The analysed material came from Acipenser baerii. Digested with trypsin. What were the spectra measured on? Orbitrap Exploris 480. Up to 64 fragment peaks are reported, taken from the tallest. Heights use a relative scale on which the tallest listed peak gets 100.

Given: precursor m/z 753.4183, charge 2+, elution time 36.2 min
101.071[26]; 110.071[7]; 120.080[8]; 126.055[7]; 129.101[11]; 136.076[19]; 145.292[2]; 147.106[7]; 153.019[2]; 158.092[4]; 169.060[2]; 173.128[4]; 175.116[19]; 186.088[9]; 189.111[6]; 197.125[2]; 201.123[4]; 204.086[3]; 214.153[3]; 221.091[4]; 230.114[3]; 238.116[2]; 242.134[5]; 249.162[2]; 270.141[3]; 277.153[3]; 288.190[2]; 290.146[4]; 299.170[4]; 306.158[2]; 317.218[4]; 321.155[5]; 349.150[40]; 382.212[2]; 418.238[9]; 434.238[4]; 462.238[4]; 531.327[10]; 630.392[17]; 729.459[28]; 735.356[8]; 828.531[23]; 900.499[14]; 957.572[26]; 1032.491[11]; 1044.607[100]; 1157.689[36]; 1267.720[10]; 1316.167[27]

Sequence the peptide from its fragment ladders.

Precursor: m/z 753.4183; charge: 2+; neutral mass: 1504.822 Da.

The y series is read from the C-terminus and starts from water plus a proton (19.018):
y1 175.116: +156.098 = R
y2 290.146: +115.030 = D
y3 418.238: +128.092 = K
y4 531.327: +113.089 = L/I
y5 630.392: +99.065 = V
y6 729.459: +99.067 = V
y7 828.531: +99.072 = V
y8 957.572: +129.041 = E
y9 1044.607: +87.035 = S
y10 1157.689: +113.082 = L/I
Going from the last y ion to the whole peptide (MH+): 348.14 = residues left unassigned

b ions read from the N-terminal end; the starting point is a proton (1.007):
b2 221.091: +220.084 = perhaps G + Y (order unknown)
b3 349.150: +128.059 = Q
b4 462.238: +113.088 = L/I

These singly charged ions give only part of the sequence: {220.084}QLSEVVVLKDR. Leu and Ile weigh the same, so both are written L.

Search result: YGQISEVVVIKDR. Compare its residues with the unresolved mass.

220.084 Da is YG, whose residues add up to 220.085.
Total: 1504.825 Da calculated, 1504.822 Da from the precursor.

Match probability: 0.99
What each peak is:
1044.607,y9
349.150,b3
1157.689,y10
729.459,y6
957.572,y8
101.071,imm(Q)
828.531,y7
136.076,imm(Y)
175.116,y1
630.392,y5
1267.720,y11-H2O
531.327,y4
418.238,y3
186.088,internal GQ
321.155,a3
201.123,internal IS
221.091,b2
290.146,y2
173.128,internal IS-CO
462.238,b4
434.238,a4
158.092,y1-NH3
299.170,internal GQI